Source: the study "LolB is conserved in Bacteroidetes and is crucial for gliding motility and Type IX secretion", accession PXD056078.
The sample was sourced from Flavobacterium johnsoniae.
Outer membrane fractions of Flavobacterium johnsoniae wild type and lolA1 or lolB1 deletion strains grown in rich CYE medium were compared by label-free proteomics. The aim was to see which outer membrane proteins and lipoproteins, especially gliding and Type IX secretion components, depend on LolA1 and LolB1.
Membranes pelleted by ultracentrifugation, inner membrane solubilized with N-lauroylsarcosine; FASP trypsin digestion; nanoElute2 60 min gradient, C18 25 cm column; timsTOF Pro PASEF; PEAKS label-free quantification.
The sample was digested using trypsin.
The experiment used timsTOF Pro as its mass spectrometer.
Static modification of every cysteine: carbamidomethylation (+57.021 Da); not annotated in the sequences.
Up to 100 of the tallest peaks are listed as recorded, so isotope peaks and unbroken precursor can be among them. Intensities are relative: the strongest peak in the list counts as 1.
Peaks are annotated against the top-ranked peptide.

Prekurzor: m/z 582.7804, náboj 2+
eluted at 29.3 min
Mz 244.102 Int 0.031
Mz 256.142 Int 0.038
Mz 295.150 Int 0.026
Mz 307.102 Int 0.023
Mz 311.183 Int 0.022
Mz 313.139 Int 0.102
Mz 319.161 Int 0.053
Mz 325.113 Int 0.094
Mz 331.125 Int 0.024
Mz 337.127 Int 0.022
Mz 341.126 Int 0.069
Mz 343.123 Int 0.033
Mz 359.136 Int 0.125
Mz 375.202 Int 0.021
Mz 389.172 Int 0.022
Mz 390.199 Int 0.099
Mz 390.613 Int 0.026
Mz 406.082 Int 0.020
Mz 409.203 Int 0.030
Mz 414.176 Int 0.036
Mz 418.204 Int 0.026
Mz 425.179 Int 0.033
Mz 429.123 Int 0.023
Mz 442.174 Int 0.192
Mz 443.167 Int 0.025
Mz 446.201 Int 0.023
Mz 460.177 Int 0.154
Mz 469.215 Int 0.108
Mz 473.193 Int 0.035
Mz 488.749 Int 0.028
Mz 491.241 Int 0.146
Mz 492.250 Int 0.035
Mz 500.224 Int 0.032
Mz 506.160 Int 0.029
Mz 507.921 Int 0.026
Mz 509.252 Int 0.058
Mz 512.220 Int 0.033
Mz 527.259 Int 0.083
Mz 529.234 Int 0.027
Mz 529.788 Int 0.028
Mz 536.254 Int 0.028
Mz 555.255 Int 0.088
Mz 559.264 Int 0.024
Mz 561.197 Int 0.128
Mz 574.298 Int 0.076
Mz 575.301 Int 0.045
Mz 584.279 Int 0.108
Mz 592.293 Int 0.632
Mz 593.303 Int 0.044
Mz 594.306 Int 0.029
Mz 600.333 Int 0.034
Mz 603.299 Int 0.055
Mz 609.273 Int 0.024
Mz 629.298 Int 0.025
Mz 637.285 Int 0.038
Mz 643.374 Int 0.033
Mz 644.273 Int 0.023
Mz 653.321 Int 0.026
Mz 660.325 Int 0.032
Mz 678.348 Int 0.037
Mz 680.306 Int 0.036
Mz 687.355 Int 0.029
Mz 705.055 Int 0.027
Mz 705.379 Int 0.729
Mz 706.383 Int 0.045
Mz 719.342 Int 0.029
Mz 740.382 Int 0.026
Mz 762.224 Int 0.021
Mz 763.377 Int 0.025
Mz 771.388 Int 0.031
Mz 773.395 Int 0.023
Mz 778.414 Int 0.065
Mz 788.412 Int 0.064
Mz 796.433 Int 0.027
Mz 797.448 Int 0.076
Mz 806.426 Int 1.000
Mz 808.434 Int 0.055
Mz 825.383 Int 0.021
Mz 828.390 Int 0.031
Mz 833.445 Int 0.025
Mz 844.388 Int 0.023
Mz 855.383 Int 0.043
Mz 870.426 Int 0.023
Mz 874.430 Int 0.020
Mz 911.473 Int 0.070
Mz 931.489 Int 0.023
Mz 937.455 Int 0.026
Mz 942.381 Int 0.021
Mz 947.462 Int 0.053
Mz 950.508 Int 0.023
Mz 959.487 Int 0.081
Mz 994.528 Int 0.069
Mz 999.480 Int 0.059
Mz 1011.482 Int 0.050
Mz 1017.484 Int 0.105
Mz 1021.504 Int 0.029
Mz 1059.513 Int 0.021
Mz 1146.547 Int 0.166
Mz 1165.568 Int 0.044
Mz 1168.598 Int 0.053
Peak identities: 319.161: y3 +DGK, 390.199: y4 +A, 491.241: y5 +T, 592.293: y6 +T, 705.379: y7 +I, 806.426: y8 +T, 359.136: b3 +DGW, 460.177: b4 +T, 788.412: y8-H2O, 341.126: b3-H2O, 442.174: b4-H2O, 555.255: b5-H2O, 828.390: b8-H2O, 706.383: y7 iso1
Proposed sequence: DGWTITTADGK 99%
Formula: C50H77N13O19
Calculated monoisotopic mass: 1163.5459 Da
Precursor mass error: +0.3 ppm
Backbone bonds with an ion: 6 of 10
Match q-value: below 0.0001
Species: Flavobacterium johnsoniae
Precursor neutral mass: 1163.546 Da
Residues the ladder does not order: D1-W3, D9-K11